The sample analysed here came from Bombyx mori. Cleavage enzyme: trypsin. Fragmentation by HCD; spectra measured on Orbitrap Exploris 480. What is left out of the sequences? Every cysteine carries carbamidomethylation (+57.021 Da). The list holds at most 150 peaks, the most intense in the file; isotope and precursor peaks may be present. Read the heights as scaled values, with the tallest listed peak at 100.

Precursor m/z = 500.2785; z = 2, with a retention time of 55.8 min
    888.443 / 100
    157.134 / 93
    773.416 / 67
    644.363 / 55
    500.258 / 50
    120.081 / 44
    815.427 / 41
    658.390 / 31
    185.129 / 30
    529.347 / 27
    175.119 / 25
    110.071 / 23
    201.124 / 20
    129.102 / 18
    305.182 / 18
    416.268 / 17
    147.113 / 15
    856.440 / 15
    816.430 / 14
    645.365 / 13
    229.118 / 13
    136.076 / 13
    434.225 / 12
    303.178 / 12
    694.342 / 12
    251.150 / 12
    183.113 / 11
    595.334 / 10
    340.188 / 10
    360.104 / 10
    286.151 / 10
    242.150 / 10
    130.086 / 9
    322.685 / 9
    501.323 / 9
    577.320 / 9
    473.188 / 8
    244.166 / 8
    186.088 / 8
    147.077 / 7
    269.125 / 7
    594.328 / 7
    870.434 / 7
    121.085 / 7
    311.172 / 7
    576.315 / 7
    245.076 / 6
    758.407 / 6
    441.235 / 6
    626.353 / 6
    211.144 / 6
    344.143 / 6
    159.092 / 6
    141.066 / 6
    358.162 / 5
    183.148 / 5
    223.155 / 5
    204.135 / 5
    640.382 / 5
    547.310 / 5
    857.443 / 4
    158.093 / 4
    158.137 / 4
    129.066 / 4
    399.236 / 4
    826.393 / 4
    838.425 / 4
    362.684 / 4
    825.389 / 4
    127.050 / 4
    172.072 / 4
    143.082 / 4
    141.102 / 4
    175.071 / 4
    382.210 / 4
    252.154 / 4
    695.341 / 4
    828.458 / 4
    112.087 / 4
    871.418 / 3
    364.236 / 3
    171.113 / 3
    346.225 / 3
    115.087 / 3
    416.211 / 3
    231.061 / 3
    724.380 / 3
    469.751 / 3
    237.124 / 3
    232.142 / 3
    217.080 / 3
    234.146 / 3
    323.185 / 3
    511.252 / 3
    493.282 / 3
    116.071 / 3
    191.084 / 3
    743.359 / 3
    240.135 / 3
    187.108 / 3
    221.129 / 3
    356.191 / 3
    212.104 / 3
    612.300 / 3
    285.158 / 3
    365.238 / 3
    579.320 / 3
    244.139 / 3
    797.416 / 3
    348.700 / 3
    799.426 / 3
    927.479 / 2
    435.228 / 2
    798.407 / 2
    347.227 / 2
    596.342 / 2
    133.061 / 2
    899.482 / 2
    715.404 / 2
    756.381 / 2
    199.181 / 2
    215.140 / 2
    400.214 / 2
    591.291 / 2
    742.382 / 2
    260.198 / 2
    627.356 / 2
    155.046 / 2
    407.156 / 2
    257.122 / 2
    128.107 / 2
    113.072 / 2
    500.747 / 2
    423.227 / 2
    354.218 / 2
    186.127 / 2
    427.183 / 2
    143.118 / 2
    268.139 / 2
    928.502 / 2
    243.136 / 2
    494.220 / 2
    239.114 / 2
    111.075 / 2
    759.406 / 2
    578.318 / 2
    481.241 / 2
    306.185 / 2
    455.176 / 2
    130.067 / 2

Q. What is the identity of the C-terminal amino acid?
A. K, lysine.

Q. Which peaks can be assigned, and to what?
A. 147.113 [y1 +K], 204.135 [y2 +G], 305.182 [y3 +T], 434.225 [y4 +E], 547.310 [y5 +L], 644.363 [y6 +P], 322.685 [y6^2], 758.407 [y7 +N], 815.427 [y8 +G], 185.129 [b2 +AL], 242.150 [b3 +G], 356.191 [b4 +N], 129.102 [y1-H2O], 130.086 [y1-NH3], 187.108 [y2-NH3], 416.211 [y4-H2O], 626.353 [y6-H2O], 797.416 [y8-H2O], 798.407 [y8-NH3], 157.134 [a2], 269.125 [internal GNP], 285.158 [internal LGN], 340.188 [internal PLE], 382.210 [internal LGNP], 441.235 [internal PLET], 158.137 [a2+i], 306.185 [y3+i], 323.185 [y6^2+i], 435.228 [y4+i], 627.356 [y6-H2O+i], 645.365 [y6+i], 759.406 [y7+i], 816.430 [y8+i]

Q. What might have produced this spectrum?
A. ALGNPLETGK
Conf.: high, 99%
Alternative assignments: n/a
Probable second peptide in the scan: IDDELIQR, charge 2, m/z 501.27; its peaks: 175.119 [y1], 229.118 [b2], 303.178 [y2], 344.143 [b3], 473.188 [b4], 529.347 [y4], 658.390 [y5], 773.416 [y6], 888.443 [y7]